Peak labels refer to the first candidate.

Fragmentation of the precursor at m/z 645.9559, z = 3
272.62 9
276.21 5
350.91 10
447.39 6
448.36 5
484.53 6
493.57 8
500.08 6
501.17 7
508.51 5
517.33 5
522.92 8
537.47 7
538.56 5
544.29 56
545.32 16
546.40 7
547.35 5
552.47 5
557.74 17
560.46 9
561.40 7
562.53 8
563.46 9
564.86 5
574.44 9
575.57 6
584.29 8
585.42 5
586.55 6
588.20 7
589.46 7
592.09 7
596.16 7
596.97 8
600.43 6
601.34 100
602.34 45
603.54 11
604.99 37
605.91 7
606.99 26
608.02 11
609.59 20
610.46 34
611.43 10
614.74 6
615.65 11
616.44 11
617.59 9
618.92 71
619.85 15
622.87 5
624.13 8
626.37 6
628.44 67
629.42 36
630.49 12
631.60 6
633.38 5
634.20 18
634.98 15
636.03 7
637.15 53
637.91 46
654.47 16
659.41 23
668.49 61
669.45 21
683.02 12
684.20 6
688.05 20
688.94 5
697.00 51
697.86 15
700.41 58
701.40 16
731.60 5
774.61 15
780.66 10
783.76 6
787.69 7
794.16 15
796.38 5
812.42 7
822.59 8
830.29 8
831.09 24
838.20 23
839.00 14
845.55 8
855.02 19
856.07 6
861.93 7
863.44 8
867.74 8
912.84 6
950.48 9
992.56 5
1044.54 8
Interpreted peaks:
447.39  y4
544.29  y5
545.32  y5 isotope
584.29  y6-17
601.34  y6
602.34  y6 isotope
618.92  b11(2+)
628.44  b6
629.42  b6 isotope
659.41  b12-18(2+)
668.49  b12(2+)
688.05  b13-18(2+)
697.00  b13(2+)
700.41  y7
701.40  y7 isotope
812.42  b8
838.20  b16(2+)
863.44  y8
950.48  y9
Best match: GGC[Carbamidomethyl]HTDALC[Propionamide]SYVGPGQSR
Posterior probability: 90%
Calculated mass: 1934.8363 Da | Precursor mass error: +4.9 ppm | Matched intensity: 44% | Backbone bonds with an ion: 9 of 17 | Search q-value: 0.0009 | Taxon: Homo sapiens | Measured neutral mass: 1934.846 Da | Stretches of unproven order: G1-D6, A7-L8, G15-Q16, S17-R18

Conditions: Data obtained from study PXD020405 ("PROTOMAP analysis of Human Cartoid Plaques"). Species of origin: Homo sapiens. Sample details: material: carotid atherosclerotic plaque tissue; clinical group: carotid atherosclerosis; method: SDS-PAGE in-gel tryptic digest, label-free LC-MS/MS; fraction: gel band 1. Digestion enzyme: trypsin. Peptide fragmentation: CID. Fragment masses are of low resolution, good to about 0.5 m/z.